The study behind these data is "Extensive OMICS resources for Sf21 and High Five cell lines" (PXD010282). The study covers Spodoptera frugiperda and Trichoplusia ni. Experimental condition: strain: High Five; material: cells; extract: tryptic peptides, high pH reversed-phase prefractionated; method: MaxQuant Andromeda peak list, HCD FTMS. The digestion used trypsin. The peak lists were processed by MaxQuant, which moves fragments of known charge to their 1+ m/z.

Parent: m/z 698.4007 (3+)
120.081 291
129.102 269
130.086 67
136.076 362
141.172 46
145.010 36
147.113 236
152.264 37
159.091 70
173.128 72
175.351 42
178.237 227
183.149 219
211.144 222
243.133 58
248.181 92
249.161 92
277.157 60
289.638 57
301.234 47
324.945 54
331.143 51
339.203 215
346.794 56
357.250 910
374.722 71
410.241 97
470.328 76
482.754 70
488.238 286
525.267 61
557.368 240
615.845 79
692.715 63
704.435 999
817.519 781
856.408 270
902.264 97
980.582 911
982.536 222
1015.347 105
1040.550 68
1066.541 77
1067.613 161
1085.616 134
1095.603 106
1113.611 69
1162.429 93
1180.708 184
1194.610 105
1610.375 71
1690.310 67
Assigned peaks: 147.113 = y1 +K | 357.250 = y3 +PI | 557.368 = y5 +SL | 704.435 = y6 +F | 817.519 = y7 +L | 980.582 = y8 +Y | 1180.708 = y10 +SI | 1113.611 = b10 | 129.102 = y1-H2O | 130.086 = y1-NH3 | 410.241 = b4-H2O | 525.267 = b5-H2O | 1095.603 = b10-H2O | 1085.616 = a10 | 183.149 = int(LP-CO) | 211.144 = int(LP) | 243.133 = int(LE) | 249.161 = int(IY-CO) | 277.157 = int(IY) | 120.081 = imm F | 136.076 = imm Y
Best hit: EGKIDKLESIYLFSLPIK, probability 90%
Mods: none; Chemical formula: C99H161N21O28; Monoisotopic mass: 2092.1820 Da; From protein: Small ribosomal subunit protein uS5 (LOC118263612, Q8I865); Species: Spodoptera frugiperda; Observed mass: 2092.180 Da